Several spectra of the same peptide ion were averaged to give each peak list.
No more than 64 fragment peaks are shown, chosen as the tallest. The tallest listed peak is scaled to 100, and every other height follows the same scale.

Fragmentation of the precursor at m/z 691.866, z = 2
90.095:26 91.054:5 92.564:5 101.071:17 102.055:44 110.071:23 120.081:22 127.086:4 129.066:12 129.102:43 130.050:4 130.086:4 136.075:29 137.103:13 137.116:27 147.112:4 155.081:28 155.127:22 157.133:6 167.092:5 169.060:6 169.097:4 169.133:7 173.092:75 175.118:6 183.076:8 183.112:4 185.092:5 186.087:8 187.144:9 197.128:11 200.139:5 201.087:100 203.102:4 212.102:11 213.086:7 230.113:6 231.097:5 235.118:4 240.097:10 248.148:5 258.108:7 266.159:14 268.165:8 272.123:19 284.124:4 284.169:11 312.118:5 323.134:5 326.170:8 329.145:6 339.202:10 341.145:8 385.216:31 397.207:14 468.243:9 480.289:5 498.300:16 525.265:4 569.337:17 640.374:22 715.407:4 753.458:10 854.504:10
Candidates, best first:
  AEAEQTLAALTEK(+8.01), 99%
Modified residues: a heavy SILAC label on K13; Molecular formula: C52[13C]6H99N13[15N]2O23; Calculated mass: 1381.7180 Da; Backbone bonds with an ion: 10 of 12; Protein match: UPF0381 protein YfcZ (yfcZ, P0AD33); Taxon: Escherichia coli; Residues whose order the peaks leave open: A1-E2, E4-Q5
Peak labels:
ion	m/z
y1	155.13
y2	284.17
y3	385.22
y4	498.30
y5	569.34
y6	640.37
y7	753.46
y8	854.50
b2	201.09
b3	272.12
y1-H2O	137.12
y2-H2O	266.16
y4-H2O	480.29
b2-H2O	183.08
a2	173.09
int. TE-CO	203.10
int. QT-H2O	212.10
int. TE-H2O	213.09
int. QT	230.11
int. TE	231.10
int. EQ-H2O	240.10
int. EQ	258.11
int. AEQ	329.15
imm(Q)	101.07
imm(E)	102.06

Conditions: Origin (species): Escherichia coli. Method used for fragmentation: HCD.